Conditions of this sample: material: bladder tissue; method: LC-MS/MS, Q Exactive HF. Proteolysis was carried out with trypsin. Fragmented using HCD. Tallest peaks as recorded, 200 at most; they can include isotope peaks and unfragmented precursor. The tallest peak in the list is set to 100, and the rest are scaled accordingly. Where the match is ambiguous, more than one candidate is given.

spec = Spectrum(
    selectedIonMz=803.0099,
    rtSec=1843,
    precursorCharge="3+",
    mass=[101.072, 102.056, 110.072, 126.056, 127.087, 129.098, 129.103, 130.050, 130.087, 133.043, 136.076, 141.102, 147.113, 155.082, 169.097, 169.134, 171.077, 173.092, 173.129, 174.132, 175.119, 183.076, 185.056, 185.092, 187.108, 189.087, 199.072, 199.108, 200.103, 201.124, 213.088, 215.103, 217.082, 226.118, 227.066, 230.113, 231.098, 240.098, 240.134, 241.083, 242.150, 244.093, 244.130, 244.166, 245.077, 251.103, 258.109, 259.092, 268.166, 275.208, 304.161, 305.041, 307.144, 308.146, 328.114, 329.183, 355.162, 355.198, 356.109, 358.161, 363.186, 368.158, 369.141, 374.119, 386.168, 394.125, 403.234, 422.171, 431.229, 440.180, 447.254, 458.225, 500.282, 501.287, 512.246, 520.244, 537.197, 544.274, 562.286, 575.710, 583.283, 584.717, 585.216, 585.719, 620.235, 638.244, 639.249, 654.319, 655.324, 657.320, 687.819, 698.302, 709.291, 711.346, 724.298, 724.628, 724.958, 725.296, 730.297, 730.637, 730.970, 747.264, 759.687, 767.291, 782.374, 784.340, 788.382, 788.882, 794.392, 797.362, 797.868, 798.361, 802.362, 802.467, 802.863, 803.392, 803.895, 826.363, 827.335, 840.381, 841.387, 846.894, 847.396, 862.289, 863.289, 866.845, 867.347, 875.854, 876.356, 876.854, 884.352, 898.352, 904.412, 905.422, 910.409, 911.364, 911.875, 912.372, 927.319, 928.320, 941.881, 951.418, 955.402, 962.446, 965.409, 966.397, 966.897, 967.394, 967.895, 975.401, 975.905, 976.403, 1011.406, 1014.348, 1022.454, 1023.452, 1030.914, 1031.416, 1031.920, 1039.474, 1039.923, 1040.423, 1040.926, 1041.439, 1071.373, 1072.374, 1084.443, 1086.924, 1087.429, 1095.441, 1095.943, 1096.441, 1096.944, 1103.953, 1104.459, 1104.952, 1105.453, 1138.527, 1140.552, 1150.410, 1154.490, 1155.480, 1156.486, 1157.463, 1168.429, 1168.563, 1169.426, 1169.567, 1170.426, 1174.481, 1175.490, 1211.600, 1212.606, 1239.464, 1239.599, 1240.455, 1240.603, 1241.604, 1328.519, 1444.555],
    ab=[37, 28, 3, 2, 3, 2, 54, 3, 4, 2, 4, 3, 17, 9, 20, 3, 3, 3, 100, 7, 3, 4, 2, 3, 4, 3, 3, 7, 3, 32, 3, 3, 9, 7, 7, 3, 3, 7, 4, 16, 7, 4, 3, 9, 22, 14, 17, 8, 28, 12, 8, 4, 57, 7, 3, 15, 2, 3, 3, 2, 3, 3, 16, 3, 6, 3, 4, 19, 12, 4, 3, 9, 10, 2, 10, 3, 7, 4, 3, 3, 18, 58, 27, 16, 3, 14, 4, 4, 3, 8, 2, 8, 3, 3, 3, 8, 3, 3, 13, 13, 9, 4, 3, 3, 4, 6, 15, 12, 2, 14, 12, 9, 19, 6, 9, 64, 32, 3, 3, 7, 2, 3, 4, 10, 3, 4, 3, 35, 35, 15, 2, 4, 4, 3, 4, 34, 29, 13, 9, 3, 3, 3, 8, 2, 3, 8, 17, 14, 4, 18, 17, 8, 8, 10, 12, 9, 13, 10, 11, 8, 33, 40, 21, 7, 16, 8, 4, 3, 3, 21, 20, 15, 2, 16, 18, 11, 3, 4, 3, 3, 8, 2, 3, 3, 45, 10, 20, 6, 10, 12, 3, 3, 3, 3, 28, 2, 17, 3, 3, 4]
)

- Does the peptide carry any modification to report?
  Affirmative: carbamidomethylation on C15 and carbamidomethylation on C20.

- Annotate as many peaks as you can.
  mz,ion
101.072,imm. Q
102.056,imm. E
127.087,int PG-CO
129.103,y1-H2O
130.087,y1-NH3
133.043,imm. C(cam)
141.102,int AP-CO
147.113,y1
155.082,int PG
169.097,int AP
173.129,a2
174.132,a2 13C
189.087,int TD-CO
199.072,int TD-H2O
200.103,int QA
201.124,b2
213.088,int ET-H2O
217.082,int TD
226.118,int APG
230.113,int QE-CO
231.098,int ET
240.098,int QE-H2O
241.083,int EE-H2O
242.150,int LQ
258.109,int QE
259.092,int EE
307.144,y2
308.146,y2 13C
329.183,b3
355.162,int EAPG
368.158,int QEQ-H2O
386.168,int QEQ
422.171,y3
458.225,b4
512.246,int PREE
537.197,y4
575.710,y10-H2O^2+
583.283,int PREEA
584.717,y10^2+
585.216,y10^2+ 13C
585.719,y10^2+ 13C2
620.235,y11^2+
638.244,y5
639.249,y5 13C
657.320,b6
767.291,y6
827.335,y14^2+
866.845,y15-H2O^2+
867.347,y15-H2O^2+ 13C
875.854,y15^2+
876.356,y15^2+ 13C
876.854,y15^2+ 13C2
927.319,y7
928.320,y7 13C
966.397,y17-H2O^2+
966.897,y17-NH3^2+
967.394,y17-NH3^2+ 13C
967.895,y17-NH3^2+ 13C2
975.401,y17^2+
975.905,y17^2+ 13C
976.403,y17^2+ 13C2
1014.348,y8
1030.914,y18-H2O^2+
1031.416,y18-H2O^2+ 13C
1031.920,y18-H2O^2+ 13C2
1039.923,y18^2+
1040.423,y18^2+ 13C
1040.926,y18^2+ 13C2
1071.373,y9
1072.374,y9 13C
1095.441,y19-NH3^2+
1095.943,y19-NH3^2+ 13C
1096.441,y19-NH3^2+ 13C2
1096.944,y19-NH3^2+ 13C3
1103.953,y19^2+
1104.459,y19^2+ 13C
1104.952,y19^2+ 13C2
1105.453,y19^2+ 13C3
1150.410,y10-H2O
1168.429,y10
1168.563,b10
1169.426,y10 13C
1169.567,b10 13C
1170.426,y10 13C2
1211.600,a11
1212.606,a11 13C
1239.464,y11
1239.599,b11
1240.603,b11 13C
1241.604,b11 13C2

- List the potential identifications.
  SLQEQAPREEAPGSC[Carbamidomethyl]ETDDC[Carbamidomethyl]K
P(correct): 99%
Another precursor seems to contribute: DYDEEEQGYDSEK (2+, m/z 803.81): y3 363.186, b3 394.125, y6 698.302, y7 826.363, y8 955.402, y9 1084.443, y11 1328.519